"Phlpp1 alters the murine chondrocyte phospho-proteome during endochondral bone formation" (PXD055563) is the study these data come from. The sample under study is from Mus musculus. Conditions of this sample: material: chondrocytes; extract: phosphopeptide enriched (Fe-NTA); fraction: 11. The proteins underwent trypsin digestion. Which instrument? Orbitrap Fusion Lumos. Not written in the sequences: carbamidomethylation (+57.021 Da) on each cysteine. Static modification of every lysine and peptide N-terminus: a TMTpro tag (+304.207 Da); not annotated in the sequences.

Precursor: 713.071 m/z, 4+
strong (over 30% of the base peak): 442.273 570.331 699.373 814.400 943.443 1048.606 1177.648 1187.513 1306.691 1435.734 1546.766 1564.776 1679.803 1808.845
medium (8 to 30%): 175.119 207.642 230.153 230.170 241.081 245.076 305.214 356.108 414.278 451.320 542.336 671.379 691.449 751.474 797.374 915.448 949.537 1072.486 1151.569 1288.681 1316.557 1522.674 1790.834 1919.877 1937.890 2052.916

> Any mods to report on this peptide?
Yes, as follows: phosphorylation on S13.

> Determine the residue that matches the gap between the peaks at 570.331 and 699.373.
That is a gap of 129.042, so it matches glutamate (E) (residue mass 129.043).

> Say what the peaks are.
175.12  y1
245.08  int(ED)
305.21  cleaved tag
414.28  a1
442.27  b1
542.34  a2
570.33  b2
671.38  a3
699.37  b3
751.47  y4
797.37  b4-NH3
814.40  b4
915.45  a5
943.44  b5
949.54  y6-H3PO4
1048.61  y7-H3PO4
1072.49  b6
1177.65  y8-H3PO4
1187.51  b7
1306.69  y9-H3PO4
1316.56  b8
1435.73  y10-H3PO4
1564.78  y11-H3PO4
1679.80  y12-H3PO4
1808.85  y13-H3PO4
1937.89  y14-H3PO4
2052.92  y15-H3PO4

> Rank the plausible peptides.
HQEDEEDEEEEVS[Phospho]ESGKR (prob. 95%)

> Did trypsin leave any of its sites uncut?
missed=1; after K17.